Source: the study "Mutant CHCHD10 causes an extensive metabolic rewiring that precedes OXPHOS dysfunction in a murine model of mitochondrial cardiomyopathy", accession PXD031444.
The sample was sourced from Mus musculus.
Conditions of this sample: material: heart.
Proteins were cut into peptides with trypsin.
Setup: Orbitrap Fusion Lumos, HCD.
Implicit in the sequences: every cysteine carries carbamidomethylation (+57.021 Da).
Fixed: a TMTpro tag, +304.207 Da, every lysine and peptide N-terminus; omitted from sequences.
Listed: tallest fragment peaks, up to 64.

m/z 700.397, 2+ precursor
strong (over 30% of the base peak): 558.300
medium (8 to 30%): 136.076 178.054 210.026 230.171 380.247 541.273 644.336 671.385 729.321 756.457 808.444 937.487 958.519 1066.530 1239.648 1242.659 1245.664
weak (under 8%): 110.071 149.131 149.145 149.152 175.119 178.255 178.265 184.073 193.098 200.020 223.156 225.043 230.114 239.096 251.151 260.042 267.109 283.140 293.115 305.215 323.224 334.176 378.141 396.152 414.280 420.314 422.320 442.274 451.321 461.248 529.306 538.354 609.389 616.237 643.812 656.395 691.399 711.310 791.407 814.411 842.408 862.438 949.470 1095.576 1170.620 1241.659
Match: HSDFASK
How sure: high
Other possibilities: -
Formula: C50[13C]14H100N12[15N]4O18
Monoisotopic mass: 1398.7753 Da
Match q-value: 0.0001
Source protein: Vitamin D-binding protein (Gc, P21614)
Protein positions: 445-451
Species: Mus musculus
Neutral mass: 1398.779 Da
Fragment ions:
- 451.321: y1
- 538.354: y2
- 609.389: y3
- 756.457: y4
- 958.519: y6
- 442.274: b1
- 529.306: b2
- 644.336: b3
- 791.407: b4
- 862.438: b5
- 949.470: b6
- 414.280: a1
- 691.399: p-H2O^2
- 110.071: Imm-H
- 305.215: cleaved tag